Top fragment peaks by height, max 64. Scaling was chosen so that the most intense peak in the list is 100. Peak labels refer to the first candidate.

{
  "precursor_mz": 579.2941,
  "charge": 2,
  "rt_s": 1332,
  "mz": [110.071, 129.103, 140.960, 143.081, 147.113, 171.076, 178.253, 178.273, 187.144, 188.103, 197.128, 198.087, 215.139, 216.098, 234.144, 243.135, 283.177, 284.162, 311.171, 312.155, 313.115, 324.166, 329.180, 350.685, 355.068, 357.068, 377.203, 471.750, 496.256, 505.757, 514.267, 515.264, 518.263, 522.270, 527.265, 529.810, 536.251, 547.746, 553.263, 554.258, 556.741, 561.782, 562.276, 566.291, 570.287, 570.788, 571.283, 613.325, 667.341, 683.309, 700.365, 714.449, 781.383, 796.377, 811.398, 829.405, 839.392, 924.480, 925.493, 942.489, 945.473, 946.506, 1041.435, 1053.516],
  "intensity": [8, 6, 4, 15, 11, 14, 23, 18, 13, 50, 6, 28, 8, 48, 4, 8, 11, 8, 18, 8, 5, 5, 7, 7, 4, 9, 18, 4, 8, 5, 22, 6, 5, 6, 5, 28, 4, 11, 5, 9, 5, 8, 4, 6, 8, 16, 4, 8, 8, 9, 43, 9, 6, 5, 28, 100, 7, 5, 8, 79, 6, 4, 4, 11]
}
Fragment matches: 110.071 [immonium H] | 129.103 [y1-18] | 147.113 [y1] | 187.144 [TI-28 internal] | 188.103 [a2] | 197.128 [TI-18 internal] | 198.087 [b2-18] | 215.139 [TI internal] | 216.098 [b2] | 243.135 [IE internal] | 311.171 [b3-18] | 312.155 [b3-17] | 324.166 [SVH internal] | 329.180 [b3] | 350.685 [y6(2+)] | 377.203 [y3] | 471.750 [y8(2+)] | 496.256 [y4-18] | 514.267 [y4] | 522.270 [y9(2+)] | 570.287 [precursor-18(2+)] | 613.325 [y5] | 700.365 [y6] | 781.383 [b7] | 811.398 [y7-18] | 829.405 [y7] | 924.480 [y8-18] | 942.489 [y8]
Peptide candidates: {"NTIESVHTEK": "99%"}
Molecular formula: C48H80N14O19
Calculated monoisotopic mass: 1156.5724 Da
Precursor mass error: +1.1 ppm
Matched intensity: 65%
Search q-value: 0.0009
Protein: Polycomb group protein ASXL1 (ASXL1, Q8IXJ9)
Protein's organism: Homo sapiens
Order not shown by the fragments: T8-E9

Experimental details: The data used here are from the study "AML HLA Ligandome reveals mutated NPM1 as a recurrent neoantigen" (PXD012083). Organism of origin: Homo sapiens. Take into account that no protease digestion was applied to these peptides. Peptides were fragmented with HCD.